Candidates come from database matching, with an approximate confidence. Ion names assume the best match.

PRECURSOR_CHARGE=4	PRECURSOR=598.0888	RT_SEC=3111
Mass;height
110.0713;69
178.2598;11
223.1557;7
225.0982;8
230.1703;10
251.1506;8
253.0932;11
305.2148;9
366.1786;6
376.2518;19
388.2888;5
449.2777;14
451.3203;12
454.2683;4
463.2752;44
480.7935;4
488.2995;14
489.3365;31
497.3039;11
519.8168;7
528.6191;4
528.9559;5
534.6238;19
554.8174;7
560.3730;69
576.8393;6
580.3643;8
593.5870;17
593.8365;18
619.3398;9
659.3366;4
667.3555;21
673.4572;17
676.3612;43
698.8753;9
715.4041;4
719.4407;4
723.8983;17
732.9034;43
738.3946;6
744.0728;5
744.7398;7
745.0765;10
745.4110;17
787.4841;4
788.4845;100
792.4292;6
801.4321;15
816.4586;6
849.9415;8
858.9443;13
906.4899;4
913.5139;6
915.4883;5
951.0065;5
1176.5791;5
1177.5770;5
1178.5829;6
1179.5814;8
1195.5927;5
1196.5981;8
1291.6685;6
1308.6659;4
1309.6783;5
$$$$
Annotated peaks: -
Peptide matches: no reliable match

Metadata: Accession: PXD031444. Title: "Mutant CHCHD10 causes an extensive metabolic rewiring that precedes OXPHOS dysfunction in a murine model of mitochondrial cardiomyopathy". In terms of species, the sample is from Mus musculus. The enzyme used for digestion was trypsin. These are HCD spectra acquired on Orbitrap Fusion Lumos.